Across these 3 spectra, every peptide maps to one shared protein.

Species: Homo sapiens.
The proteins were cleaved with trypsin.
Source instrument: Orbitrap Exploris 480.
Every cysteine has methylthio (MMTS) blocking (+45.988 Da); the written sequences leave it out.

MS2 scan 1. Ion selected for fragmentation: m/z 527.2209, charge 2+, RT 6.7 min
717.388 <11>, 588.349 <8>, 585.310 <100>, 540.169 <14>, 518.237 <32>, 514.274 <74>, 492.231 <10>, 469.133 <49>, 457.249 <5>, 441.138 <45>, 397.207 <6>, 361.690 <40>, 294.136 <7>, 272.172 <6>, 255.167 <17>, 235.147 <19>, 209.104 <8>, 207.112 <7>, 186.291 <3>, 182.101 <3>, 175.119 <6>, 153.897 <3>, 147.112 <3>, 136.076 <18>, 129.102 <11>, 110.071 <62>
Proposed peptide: (-17.03)-QCAHAGGQPR
Confidence in the match: 0.99
Peak identities:
110.071  H immonium
175.119  y1
209.104  int(AH)
272.172  y2
361.690  y7 2+
397.207  y8 2+
441.138  a4
457.249  y4
469.133  b4
514.274  y5
540.169  b5
585.310  y6

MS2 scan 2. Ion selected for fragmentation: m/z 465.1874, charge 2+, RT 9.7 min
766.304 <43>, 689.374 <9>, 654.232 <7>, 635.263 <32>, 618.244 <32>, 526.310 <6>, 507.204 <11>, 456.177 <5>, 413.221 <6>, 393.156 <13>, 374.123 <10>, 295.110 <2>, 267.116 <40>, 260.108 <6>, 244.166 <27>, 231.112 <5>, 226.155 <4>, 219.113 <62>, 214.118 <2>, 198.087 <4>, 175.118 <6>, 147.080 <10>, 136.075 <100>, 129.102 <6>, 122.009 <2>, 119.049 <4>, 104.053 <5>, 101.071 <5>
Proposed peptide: YMQNCPK
Confidence in the match: 0.99
Peak identities:
101.071  Q immonium
104.053  M immonium
129.102  y1-H2O
136.075  Y immonium
226.155  y2-H2O
244.166  y2
260.108  int(MQ)
267.116  a2
295.110  b2
456.177  parent-H2O 2+
507.204  y4
635.263  y5
766.304  y6

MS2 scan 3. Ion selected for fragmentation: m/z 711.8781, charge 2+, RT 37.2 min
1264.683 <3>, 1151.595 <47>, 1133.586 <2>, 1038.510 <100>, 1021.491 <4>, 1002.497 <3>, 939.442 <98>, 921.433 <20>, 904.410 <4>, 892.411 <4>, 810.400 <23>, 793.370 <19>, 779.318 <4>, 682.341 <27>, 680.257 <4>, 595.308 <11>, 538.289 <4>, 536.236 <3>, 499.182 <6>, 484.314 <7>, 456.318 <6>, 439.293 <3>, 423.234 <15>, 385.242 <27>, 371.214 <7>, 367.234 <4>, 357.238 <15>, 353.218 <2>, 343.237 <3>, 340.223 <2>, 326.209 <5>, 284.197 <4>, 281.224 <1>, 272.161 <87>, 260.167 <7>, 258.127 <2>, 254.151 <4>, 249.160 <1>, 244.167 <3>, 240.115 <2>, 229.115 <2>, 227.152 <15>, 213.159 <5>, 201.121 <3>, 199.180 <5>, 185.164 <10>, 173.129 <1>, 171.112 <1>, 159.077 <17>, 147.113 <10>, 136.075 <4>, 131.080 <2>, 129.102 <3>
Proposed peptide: TGLLVEQSGDYIK
Confidence in the match: 0.99
Peak identities:
129.102  y1-H2O
131.080  a2
136.075  Y immonium
147.113  y1
159.077  b2
171.112  int(GL)
185.164  int(LV-CO)
213.159  int(LV)
244.167  a3
254.151  b3-H2O
272.161  b3
284.197  int(GLL)
367.234  b4-H2O
385.242  b4
456.318  a5
484.314  b5
538.289  y4
595.308  y5
682.341  y6
793.370  y7-NH3
810.400  y7
921.433  y8-H2O
939.442  y8
1021.491  y9-NH3
1038.510  y9
1133.586  y10-H2O
1151.595  y10
1264.683  y11

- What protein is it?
  Mucin-5B (MUC5B, Q9HC84).